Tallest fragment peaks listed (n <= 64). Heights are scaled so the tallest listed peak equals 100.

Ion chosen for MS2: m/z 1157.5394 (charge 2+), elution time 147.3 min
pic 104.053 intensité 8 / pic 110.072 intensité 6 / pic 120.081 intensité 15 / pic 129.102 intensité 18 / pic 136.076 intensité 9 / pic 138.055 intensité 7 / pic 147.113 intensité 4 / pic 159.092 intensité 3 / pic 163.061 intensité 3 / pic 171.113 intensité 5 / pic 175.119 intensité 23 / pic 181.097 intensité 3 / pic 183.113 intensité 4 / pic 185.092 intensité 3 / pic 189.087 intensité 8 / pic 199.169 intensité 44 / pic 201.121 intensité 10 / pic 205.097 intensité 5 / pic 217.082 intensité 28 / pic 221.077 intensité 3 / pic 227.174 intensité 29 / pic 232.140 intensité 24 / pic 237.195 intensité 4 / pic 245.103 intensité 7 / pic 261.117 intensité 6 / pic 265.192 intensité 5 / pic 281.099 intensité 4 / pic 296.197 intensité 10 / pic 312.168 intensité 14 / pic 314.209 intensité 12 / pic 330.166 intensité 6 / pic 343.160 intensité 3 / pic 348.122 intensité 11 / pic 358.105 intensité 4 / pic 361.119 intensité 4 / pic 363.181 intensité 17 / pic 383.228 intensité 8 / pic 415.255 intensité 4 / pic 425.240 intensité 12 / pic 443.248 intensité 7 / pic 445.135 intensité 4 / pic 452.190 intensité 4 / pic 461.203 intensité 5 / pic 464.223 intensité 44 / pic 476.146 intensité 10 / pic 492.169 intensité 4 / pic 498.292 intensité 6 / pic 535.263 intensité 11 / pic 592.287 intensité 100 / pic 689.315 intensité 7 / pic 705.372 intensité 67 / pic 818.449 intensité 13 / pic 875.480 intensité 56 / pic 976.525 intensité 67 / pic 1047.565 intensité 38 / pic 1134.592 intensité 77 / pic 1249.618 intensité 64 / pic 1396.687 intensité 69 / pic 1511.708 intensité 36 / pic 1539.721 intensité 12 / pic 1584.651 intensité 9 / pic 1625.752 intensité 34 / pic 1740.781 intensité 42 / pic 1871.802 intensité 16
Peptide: LLSEMDNDFDSATGLLGATMGR, probability 0.99
Theoretical neutral mass: 2313.0617 Da
Precursor error: +1.1 ppm
Intensity explained: 82%
Bond coverage: 20 of 21
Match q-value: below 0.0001
Source protein: BET1 homolog (BET1, A0A8V0XCP7)
Residues the ladder does not order: none
Assignments: y6 592.287 | y12 1134.592 | y14 1396.687 | y7 705.372 | y10 976.525 | y13 1249.618 | y9 875.480 | y4 464.223 | y17 1740.781 | y11 1047.565 | y15 1511.708 | y16 1625.752 | b2 227.174 | SE internal 217.082 | y2 232.140 | y1 175.119 | y3 363.181 | y18 1871.802 | F immonium 120.081 | y8 818.449 | b4-H2O 425.240 | b3 314.209 | y5 535.263 | SEM internal 348.122 | b3-H2O 296.197 | MDND internal 476.146 | M immonium 104.053 | SE-CO internal 189.087 | b6 689.315 | b4 443.248 | LSE internal 330.166 | LSEM internal 461.203 | GL internal 171.113 | MDN internal 361.119 | DNDF internal 492.169 | a4 415.255

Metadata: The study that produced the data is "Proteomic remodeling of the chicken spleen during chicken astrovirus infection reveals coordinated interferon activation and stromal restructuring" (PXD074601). Organism of origin: Gallus gallus. Sample conditions: strain: specific-pathogen-free White Leghorn; material: spleen; time: 4 days post-infection. The peptides come from proteins digested with trypsin. Which instrument? Q Exactive.